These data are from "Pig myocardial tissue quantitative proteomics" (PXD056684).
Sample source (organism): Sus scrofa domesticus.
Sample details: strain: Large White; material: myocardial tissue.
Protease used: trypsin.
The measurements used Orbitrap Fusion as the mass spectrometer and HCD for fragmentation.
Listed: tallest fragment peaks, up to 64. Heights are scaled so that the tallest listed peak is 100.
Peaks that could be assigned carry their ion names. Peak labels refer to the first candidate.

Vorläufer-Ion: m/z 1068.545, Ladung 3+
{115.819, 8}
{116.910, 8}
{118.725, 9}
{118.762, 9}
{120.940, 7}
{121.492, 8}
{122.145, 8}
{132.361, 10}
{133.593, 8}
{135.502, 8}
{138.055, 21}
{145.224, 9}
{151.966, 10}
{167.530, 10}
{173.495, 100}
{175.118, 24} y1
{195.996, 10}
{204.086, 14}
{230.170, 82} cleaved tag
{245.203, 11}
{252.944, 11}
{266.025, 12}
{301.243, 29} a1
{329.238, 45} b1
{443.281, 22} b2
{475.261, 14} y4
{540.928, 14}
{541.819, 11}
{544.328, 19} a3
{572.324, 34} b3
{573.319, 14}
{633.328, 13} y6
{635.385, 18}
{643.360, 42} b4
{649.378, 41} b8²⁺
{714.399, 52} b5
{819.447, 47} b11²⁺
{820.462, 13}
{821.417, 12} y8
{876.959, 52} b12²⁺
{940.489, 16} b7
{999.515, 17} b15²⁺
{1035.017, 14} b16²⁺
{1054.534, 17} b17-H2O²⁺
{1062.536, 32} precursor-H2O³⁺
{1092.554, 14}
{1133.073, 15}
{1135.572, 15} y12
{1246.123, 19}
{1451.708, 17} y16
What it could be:
* (+229.16)-VNEAAPEK(+229.16)PQDDSGTAGGISSTSASVNR	near certain
PTMs: a TMT 6/10/11-plex tag on the N-terminus and a TMT 6/10/11-plex tag on K8
Monoisotopic mass: 3202.6108 Da
Matched intensity: 61%
Bonds covered: 15 of 27
Observed mass: 3202.613 Da